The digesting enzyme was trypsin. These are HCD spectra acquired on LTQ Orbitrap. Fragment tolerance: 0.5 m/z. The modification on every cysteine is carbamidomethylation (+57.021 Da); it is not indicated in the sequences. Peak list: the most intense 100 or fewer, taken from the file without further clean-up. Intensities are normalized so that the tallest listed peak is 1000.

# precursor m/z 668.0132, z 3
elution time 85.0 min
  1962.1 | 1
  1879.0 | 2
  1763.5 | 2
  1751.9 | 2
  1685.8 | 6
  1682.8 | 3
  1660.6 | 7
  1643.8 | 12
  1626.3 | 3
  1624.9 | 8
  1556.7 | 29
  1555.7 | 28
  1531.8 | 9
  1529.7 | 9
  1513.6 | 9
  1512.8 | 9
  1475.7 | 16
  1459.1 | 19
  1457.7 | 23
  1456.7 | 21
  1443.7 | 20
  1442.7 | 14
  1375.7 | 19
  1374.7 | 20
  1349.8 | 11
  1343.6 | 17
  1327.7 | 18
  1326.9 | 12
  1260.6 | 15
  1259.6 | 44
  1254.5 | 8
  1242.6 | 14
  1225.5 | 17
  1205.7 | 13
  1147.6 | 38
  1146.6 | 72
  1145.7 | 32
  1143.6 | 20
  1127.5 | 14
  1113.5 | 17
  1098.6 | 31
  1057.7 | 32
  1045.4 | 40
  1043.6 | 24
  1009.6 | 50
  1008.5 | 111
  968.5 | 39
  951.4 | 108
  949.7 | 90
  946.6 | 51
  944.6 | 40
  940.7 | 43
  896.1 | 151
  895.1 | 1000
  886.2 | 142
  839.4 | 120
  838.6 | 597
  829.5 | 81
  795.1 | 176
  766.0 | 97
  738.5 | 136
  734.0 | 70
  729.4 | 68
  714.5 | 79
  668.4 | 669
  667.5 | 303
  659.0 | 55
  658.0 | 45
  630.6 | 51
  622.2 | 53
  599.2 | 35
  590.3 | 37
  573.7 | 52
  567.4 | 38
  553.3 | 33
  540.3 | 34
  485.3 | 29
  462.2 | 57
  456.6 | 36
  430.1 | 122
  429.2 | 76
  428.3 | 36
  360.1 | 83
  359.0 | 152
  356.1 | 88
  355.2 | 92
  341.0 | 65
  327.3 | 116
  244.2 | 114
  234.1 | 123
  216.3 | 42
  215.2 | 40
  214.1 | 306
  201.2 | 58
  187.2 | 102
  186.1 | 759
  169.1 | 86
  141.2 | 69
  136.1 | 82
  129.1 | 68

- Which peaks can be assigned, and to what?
  234.1 -> y2; 462.2 -> y4; 590.3 -> y5; 951.4 -> y8; 1008.5 -> y9; 1145.7 -> y10; 1259.6 -> y11; 630.6 -> y11(2+); 1374.7 -> y12; 1475.7 -> y13; 738.5 -> y13(2+); 795.1 -> y14(2+); 895.1 -> y16(2+); 944.6 -> y17(2+); 214.1 -> b2; 327.3 -> b3; 129.1 -> y1-H2O; 216.3 -> y2-H2O; 1457.7 -> y13-H2O; 729.4 -> y13-H2O(2+); 886.2 -> y16-H2O(2+); 1146.6 -> b11-H2O; 186.1 -> a2; 829.5 -> y15-H2O(2+) or a8; 838.6 -> y7 or y15(2+); 1009.6 -> y9 isotope; 1260.6 -> y11 isotope; 1375.7 -> y12 isotope

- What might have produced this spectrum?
  NVLSLTDNHGLFTQEVSK
Probability: 0.99

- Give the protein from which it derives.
  Integrin beta (itgb1b.1, B3DIV2), residues 214 to 231.

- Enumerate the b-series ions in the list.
  b2 and b3.